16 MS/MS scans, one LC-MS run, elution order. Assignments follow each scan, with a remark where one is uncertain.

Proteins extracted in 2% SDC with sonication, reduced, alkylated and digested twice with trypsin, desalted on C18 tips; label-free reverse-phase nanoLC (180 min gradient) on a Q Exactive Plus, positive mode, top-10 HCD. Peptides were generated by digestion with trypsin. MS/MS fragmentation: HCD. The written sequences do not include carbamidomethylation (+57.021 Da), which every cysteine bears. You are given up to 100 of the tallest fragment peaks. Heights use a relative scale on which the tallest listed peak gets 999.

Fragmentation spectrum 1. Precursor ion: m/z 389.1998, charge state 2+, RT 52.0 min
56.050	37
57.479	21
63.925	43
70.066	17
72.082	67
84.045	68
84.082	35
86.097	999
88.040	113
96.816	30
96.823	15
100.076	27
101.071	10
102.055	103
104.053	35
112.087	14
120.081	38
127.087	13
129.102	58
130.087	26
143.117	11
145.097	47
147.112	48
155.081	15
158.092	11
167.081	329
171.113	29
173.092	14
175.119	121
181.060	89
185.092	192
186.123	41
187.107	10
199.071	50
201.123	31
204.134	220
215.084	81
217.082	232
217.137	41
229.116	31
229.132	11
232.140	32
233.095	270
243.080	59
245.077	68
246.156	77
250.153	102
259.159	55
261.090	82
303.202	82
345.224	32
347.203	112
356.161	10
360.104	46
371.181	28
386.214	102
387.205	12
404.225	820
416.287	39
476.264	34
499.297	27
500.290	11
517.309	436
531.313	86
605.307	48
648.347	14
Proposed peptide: ATEMIGR - fair, 65%; else another sequence or form - speculative, 35%
Annotation: imm L/I = 86.097; y1 = 175.119; imm E = 102.055; imm E-H2O = 84.045; y5 = 605.307; a2 = 145.097; imm M = 104.053; y4 = 476.264; y3 = 345.224; y2 = 232.140; b2-H2O = 155.081; imm R-NH3 = 112.087; b2 = 173.092; y1-NH3 = 158.092

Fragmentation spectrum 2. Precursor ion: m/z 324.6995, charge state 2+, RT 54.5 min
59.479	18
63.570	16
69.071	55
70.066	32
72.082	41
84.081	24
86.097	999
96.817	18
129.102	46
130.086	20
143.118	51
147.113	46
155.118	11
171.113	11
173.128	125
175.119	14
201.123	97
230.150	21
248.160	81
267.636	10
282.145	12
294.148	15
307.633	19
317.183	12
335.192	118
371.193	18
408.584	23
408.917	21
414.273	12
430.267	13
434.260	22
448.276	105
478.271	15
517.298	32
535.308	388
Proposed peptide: no confident match

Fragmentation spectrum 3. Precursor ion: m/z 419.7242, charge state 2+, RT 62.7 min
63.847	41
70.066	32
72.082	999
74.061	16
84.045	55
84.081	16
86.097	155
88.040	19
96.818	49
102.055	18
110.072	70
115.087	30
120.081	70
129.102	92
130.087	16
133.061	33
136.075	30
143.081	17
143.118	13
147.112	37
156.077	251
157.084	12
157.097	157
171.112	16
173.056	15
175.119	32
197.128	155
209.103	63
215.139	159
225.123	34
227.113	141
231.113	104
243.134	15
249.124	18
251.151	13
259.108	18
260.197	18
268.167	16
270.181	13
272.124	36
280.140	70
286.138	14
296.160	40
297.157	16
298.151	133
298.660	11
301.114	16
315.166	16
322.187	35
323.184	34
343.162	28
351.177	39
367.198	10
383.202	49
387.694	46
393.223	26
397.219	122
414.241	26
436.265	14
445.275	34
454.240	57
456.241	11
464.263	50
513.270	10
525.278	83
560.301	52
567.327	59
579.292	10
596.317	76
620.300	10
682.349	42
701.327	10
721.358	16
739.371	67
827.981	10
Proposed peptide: ELAAAHLN - good, 90%
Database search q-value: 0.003
Annotation: a2 = 215.139; imm L/I = 86.097; y5 = 525.278; y6 = 596.317; imm H = 110.072; y4 = 454.240; imm E-H2O = 84.045; y3 = 383.202; b3-H2O = 296.160; b2-H2O = 225.123; y1 = 133.061; a1 = 102.055; b6^2 = 297.157; b2 = 243.134; b5 = 456.241; y6^2 = 298.660; b4-H2O = 367.198; y6-NH3 = 579.292

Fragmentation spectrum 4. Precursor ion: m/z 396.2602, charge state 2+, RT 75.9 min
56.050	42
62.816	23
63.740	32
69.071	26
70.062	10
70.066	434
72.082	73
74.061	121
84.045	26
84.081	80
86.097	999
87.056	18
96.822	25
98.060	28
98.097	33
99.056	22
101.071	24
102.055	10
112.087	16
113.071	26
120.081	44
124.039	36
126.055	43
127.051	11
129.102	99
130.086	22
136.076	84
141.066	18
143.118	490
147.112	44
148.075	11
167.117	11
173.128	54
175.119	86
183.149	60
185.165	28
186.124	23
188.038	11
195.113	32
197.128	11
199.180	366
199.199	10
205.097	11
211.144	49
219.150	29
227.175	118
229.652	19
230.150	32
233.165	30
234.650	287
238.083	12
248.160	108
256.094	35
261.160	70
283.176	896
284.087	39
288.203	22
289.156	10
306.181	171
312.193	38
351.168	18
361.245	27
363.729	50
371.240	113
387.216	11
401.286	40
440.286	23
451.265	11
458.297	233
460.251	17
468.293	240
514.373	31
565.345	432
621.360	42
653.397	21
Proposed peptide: ILPPPVR - speculative, 30%; else another sequence or form - fair, 70%
Annotation: imm L/I = 86.097; y5^2 = 283.176; imm P = 70.066; y5 = 565.345; a2 = 199.180; y4^2 = 234.650; y4 = 468.293; b2 = 227.175; y3 = 371.240; y1 = 175.119; imm V = 72.082; internal LP-CO = 183.149; internal LP = 211.144; internal PP = 195.113; imm R-NH3 = 112.087; internal PV = 197.128; y4-NH3 = 451.265; internal PP-CO = 167.117

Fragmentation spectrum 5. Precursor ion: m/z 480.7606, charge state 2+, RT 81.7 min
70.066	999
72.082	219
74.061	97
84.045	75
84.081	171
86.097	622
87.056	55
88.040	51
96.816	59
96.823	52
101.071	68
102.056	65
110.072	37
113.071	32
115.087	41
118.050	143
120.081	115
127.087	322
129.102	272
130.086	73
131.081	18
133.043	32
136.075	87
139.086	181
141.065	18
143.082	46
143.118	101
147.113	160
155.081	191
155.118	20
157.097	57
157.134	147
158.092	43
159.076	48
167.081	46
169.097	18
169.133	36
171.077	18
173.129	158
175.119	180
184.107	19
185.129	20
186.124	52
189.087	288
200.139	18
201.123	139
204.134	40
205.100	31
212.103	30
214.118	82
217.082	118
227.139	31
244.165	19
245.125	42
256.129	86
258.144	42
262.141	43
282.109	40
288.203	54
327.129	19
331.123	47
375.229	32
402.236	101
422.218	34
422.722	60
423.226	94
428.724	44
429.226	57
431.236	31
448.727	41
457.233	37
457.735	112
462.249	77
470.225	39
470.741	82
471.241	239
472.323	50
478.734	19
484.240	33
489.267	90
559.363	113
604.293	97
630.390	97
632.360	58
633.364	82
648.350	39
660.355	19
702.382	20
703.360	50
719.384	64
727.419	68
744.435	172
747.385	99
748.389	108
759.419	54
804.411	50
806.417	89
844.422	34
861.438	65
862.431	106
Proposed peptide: unidentified

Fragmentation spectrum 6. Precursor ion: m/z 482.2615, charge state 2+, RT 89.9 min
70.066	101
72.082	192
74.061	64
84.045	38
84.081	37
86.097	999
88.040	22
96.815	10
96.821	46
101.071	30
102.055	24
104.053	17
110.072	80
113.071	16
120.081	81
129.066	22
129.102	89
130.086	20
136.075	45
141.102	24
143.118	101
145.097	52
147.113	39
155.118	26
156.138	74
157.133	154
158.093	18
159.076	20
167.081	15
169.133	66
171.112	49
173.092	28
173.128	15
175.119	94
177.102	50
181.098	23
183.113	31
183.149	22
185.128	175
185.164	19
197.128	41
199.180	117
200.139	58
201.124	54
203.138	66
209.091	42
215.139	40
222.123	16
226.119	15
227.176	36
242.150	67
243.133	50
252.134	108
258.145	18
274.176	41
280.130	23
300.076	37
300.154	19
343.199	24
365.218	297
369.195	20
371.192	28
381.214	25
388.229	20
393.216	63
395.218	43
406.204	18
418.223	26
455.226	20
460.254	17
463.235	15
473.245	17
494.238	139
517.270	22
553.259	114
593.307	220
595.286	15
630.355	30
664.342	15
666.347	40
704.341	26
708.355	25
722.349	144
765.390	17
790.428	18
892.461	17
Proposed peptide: no confident match

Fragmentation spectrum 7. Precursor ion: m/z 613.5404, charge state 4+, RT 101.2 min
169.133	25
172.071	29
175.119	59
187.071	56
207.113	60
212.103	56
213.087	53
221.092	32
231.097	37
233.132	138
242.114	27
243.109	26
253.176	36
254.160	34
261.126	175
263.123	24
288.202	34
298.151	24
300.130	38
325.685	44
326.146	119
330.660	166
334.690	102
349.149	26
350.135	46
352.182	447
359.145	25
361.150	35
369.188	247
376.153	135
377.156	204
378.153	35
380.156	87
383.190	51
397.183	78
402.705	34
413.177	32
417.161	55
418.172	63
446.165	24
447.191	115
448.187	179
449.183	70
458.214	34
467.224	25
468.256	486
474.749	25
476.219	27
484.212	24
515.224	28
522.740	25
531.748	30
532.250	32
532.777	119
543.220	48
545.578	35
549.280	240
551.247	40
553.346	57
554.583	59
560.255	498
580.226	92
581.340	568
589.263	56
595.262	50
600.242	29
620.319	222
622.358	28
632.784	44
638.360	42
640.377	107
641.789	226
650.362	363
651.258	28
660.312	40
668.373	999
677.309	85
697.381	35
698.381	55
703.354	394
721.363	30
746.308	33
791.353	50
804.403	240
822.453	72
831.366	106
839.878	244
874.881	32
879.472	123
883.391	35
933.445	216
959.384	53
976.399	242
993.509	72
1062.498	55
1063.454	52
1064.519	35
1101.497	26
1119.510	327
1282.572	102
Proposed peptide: no peptide assigned

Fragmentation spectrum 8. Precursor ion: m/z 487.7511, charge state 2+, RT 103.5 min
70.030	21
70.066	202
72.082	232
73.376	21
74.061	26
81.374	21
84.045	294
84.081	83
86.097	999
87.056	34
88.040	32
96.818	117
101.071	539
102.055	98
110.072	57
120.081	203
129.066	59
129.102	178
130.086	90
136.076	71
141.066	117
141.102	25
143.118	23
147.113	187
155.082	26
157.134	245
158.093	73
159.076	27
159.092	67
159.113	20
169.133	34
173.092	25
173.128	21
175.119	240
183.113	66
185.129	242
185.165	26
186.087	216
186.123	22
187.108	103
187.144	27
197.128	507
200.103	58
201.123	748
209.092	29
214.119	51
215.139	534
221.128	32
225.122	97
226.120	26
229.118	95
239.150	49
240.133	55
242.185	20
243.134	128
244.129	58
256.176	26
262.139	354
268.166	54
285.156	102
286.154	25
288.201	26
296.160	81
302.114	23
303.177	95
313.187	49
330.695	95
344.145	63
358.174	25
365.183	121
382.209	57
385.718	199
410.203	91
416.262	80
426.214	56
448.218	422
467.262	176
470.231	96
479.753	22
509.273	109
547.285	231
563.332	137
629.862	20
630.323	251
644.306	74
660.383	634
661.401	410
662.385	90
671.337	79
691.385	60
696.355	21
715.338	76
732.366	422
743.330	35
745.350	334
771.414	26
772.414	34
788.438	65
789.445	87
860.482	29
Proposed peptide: ELANVWDK - good, 90%
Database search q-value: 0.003
Annotation: imm L/I = 86.097; a2 = 215.139; y3 = 448.218; y6 = 732.366; y2 = 262.139; imm E-H2O = 84.045; imm V = 72.082; y4 = 547.285; y1 = 147.113; y1-H2O = 129.102; b2 = 243.134; b5-H2O = 509.273; internal ANV = 285.156; a1 = 102.055; b2-H2O = 225.122; b4-H2O = 410.203; y1-NH3 = 130.086; imm K-NH3 = 84.081; b3-H2O = 296.160; y6-NH3 = 715.338; y5-NH3 = 644.306; imm W = 159.092; y2-H2O = 244.129; imm N = 87.056; imm D = 88.040; y6-NH3^2 = 358.174
Probably co-isolated: LAQPFLQR, 2+, precursor 486.78. Ions: y1 = 175.119; b2 = 185.129; y2 = 303.177; b3 = 313.187; y3 = 416.262; y4 = 563.332; y5 = 660.383; y6 = 788.438

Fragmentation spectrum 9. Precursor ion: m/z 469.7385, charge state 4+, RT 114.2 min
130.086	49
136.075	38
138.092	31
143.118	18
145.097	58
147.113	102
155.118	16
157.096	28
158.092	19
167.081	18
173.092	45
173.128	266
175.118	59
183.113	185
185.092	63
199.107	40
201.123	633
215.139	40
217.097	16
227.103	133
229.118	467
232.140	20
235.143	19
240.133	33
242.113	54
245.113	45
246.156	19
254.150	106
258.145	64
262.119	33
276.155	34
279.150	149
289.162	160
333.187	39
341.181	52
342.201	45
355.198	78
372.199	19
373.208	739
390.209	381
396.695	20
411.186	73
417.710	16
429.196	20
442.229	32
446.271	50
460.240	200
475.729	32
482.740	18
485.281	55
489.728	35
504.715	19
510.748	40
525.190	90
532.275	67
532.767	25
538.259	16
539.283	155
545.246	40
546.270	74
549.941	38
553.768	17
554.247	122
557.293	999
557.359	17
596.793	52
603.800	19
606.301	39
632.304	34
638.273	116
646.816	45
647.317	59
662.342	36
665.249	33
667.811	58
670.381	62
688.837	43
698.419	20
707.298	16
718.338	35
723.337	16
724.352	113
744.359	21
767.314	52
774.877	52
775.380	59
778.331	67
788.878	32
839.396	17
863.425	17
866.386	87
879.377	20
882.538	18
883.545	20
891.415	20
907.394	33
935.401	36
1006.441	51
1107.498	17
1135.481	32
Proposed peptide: no reliable match

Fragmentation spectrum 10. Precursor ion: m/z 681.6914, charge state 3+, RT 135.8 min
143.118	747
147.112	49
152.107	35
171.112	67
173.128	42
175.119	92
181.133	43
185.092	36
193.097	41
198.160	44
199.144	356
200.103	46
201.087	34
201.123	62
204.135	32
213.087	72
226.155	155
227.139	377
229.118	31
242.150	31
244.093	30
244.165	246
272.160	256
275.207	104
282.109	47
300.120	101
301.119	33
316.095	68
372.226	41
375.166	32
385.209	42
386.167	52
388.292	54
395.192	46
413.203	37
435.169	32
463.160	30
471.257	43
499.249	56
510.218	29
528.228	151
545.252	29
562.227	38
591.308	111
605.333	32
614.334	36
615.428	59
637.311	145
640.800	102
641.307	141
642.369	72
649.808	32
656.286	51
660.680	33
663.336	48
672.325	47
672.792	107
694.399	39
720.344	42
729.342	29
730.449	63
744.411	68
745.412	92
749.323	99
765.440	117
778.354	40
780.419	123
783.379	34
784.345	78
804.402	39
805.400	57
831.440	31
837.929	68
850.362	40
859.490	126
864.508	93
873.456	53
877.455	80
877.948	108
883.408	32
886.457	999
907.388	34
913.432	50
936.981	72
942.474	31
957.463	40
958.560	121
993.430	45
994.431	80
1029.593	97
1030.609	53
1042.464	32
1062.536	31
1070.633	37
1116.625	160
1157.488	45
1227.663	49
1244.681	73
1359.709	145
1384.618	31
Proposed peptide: not identified

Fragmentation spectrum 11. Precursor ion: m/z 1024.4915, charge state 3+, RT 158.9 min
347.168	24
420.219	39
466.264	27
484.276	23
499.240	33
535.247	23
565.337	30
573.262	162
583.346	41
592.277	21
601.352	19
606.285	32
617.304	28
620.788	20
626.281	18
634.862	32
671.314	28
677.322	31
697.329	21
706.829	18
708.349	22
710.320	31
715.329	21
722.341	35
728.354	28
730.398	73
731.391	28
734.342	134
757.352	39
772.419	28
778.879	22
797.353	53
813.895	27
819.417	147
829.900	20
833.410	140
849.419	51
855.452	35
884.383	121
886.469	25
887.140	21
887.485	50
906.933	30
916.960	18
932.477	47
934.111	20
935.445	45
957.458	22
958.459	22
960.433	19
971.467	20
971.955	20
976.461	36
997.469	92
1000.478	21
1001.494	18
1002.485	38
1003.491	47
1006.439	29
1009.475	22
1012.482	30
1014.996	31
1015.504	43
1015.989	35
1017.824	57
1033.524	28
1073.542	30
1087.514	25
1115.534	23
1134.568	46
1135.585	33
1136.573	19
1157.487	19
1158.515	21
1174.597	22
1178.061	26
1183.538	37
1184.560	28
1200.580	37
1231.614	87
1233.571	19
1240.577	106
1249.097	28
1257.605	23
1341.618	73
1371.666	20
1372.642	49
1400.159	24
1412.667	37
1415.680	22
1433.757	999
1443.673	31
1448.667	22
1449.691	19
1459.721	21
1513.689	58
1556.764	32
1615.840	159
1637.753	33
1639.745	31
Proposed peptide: no peptide assigned

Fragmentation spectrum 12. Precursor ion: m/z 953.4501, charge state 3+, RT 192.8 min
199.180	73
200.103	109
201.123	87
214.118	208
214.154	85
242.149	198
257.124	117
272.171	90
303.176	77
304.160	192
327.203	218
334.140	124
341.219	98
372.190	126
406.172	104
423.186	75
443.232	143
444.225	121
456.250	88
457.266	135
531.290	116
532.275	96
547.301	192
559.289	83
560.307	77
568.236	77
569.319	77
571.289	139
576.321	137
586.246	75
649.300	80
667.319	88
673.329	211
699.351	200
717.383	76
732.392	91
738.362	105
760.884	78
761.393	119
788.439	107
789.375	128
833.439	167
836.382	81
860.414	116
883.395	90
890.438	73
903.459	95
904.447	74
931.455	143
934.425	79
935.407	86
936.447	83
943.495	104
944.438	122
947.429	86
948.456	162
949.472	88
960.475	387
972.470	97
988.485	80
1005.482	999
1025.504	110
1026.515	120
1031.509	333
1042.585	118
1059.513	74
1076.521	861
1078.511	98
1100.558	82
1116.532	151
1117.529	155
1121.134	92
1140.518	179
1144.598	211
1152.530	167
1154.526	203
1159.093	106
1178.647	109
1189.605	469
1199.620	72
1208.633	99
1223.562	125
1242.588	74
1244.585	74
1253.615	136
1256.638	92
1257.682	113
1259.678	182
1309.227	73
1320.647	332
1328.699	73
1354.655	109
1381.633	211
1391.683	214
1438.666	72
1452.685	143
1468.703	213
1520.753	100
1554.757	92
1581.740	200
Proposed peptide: no reliable match

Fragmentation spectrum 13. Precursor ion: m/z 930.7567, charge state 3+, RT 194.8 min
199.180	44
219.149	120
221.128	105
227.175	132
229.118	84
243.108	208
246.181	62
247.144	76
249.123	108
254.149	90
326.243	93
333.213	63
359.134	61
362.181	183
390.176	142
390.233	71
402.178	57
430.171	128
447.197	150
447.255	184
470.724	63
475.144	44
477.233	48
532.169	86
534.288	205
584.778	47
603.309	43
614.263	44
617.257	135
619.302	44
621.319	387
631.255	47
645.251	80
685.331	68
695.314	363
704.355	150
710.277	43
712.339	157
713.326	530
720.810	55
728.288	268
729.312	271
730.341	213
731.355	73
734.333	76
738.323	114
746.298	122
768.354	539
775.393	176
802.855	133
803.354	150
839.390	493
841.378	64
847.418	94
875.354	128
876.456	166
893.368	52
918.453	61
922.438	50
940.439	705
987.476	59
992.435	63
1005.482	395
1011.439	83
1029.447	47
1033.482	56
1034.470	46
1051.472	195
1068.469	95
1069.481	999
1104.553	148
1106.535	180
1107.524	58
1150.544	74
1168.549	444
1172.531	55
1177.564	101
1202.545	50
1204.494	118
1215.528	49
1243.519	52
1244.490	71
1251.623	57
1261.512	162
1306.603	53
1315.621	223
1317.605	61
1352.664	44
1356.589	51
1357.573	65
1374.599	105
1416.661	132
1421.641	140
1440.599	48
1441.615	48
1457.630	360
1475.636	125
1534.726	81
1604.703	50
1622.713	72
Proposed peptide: unidentified

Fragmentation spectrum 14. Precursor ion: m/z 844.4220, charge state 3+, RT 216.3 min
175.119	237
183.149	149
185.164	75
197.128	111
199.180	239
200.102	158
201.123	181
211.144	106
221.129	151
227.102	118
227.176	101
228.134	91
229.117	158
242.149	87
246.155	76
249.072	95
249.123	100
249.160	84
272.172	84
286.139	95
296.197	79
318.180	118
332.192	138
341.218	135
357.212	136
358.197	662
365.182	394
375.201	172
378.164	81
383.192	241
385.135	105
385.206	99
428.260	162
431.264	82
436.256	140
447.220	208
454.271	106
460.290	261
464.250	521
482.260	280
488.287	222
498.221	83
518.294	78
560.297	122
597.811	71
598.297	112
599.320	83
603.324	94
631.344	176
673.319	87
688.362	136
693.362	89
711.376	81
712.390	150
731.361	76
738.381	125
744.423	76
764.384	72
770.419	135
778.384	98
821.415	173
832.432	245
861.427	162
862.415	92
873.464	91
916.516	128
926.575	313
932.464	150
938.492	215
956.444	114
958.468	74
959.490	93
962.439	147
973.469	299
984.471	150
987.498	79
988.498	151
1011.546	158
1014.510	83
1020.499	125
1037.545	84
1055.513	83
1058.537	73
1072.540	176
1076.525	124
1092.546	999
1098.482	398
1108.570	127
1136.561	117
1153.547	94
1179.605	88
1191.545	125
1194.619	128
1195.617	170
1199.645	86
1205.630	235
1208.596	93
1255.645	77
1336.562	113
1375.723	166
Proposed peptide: GDVGTQVVLSIEAADGSADEVTLER - fair, 80%; else another sequence or form - speculative, 20%
Annotation: y1 = 175.119; b10-H2O = 938.492; y7 = 861.427; y8 = 932.464; b8-H2O = 738.381; y11 = 1191.545; y10 = 1076.525; y19^2 = 987.498; y4 = 518.294

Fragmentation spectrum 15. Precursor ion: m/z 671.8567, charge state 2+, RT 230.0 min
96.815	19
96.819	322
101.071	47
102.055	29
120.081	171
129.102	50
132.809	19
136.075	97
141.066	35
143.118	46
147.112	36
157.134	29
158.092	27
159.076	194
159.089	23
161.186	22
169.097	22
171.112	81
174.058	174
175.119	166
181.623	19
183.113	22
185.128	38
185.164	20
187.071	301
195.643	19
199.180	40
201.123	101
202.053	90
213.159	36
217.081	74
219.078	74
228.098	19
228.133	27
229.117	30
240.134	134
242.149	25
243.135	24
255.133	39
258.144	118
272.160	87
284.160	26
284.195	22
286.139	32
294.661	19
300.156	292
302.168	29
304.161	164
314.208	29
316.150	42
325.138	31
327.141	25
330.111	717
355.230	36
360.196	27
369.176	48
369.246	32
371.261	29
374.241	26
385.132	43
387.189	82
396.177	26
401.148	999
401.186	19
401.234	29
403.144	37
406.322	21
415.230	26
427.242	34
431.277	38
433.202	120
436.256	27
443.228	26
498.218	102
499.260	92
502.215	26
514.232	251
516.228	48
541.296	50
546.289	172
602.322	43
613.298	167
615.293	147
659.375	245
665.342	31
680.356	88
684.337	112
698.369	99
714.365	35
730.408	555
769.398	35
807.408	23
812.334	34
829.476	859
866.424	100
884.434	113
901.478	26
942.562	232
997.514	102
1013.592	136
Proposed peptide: unassigned

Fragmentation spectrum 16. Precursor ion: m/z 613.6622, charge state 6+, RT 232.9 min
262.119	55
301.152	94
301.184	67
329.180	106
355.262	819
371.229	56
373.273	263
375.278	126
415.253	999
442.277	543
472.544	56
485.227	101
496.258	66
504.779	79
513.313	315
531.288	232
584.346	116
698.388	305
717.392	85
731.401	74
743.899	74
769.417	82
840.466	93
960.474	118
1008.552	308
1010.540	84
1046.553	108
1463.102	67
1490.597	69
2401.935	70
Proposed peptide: no reliable match